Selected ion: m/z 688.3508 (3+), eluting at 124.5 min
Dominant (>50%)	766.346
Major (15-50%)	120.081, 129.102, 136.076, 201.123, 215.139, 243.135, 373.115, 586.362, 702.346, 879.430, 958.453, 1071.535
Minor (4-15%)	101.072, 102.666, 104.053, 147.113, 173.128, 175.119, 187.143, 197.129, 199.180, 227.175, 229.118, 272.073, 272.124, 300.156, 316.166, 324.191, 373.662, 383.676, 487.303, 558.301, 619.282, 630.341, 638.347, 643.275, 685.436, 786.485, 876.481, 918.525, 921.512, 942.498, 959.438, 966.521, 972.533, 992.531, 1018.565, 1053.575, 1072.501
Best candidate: EIVGDEPFALLLPDM[Oxidation]IM[Oxidation]K, probability 0.90
Mods: oxidation on M15 and oxidation on M17; Monoisotopic mass: 2062.0367 Da; Precursor error: -2.9 ppm; Intensity explained: 53%; Cleavages seen: 6 of 17; Stretches of unproven order: E1-I2, V3-A9, P13-M17
Identified fragments: 147.113 -> y1, 766.346 -> y6, 383.676 -> y6++, 879.430 -> y7, 243.135 -> b2, 958.453 -> b9, 1071.535 -> b10, 129.102 -> y1-H2O, 702.346 -> y6-CH4SO, 324.191 -> b3-H2O, 215.139 -> a2, 199.180 -> int. LL-CO, 227.175 -> int. LL, 272.124 -> int. VGD, 316.166 -> int. PFA, 104.053 -> imm M, 120.081 -> imm F

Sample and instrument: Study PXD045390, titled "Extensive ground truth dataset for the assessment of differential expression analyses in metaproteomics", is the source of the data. Protease used: trypsin. For these measurements the instrument was Orbitrap Exploris 480 and fragmentation was done by HCD.